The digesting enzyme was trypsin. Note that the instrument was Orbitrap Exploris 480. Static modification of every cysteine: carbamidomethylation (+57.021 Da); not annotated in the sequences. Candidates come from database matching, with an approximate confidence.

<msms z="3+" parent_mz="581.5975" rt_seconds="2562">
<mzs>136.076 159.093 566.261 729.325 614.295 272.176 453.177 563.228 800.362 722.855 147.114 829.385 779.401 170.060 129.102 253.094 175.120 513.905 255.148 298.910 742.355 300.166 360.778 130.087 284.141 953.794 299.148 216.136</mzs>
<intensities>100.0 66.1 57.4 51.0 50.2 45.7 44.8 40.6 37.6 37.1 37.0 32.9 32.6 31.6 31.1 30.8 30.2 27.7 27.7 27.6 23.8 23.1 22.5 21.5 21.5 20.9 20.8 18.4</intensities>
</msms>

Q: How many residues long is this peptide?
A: Length: 14 residues.

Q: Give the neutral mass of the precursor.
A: Using (m/z − 1.00728) × 3, the mass is 1741.771 Da.

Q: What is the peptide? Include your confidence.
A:
1. N[Deamidated]HAEIYANSQEFYR, 98%

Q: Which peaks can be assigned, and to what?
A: immonium Y = 136.076, y1 = 175.120, b2 = 253.094, b4 = 453.177, b5 = 566.261, y4 = 614.295, b6 = 729.325, y5 = 742.355, b7 = 800.362, y6 = 829.385

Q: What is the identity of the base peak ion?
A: m/z 136.076 = immonium Y; the immonium ion of tyrosine.

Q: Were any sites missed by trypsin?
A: No.